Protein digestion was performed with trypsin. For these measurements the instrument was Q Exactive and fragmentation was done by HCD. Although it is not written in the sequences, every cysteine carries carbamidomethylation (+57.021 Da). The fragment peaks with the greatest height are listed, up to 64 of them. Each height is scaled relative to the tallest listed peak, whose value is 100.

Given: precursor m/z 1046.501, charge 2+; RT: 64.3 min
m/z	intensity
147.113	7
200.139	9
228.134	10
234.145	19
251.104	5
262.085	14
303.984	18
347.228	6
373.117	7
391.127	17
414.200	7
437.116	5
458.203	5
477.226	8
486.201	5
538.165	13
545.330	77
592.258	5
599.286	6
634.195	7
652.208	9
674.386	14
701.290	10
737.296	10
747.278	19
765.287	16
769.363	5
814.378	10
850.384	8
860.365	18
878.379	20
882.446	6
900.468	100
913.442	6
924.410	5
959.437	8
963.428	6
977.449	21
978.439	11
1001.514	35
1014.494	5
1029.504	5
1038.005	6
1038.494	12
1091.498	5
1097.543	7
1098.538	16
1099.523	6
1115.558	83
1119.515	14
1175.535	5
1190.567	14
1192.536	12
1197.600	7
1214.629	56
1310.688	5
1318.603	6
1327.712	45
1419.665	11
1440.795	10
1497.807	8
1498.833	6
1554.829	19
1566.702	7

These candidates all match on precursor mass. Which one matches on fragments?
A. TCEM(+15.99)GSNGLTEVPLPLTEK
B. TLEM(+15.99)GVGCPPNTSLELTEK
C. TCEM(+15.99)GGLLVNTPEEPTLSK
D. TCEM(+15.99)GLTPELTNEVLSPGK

Answer: C (TCEM(+15.99)GGLLVNTPEEPTLSK). Matched fragment ions of the b and y series: 6 for A, 1 for B, 21 for C and 6 for D.

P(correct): 99%
Interpreted peaks: y1 at 147.11 | y2 at 234.15 | y3 at 347.23 | y5 at 545.33 | y8 at 900.47 | y9 at 1001.51 | y10 at 1115.56 | y11 at 1214.63 | y12 at 1327.71 | y13 at 1440.80 | y14 at 1497.81 | y15 at 1554.83 | b2 at 262.09 | b3 at 391.13 | b4 at 538.17 | b6 at 652.21 | b7 at 765.29 | b8 at 878.38 | b9 at 977.45 | b10 at 1091.50 | b11 at 1192.54 | y10-H2O at 1097.54 | y10-NH3 at 1098.54 | y11-NH3 at 1197.60 | y12-NH3 at 1310.69 | b3-H2O at 373.12 | b6-H2O at 634.20 | b7-CH4SO at 701.29 | b7-H2O at 747.28 | b8-CH4SO at 814.38 | b8-H2O at 860.37 | b9-CH4SO at 913.44 | b9-H2O at 959.44 | a7 at 737.30 | a8 at 850.38 | GGL internal at 228.13 | CEM(+15.99) internal at 437.12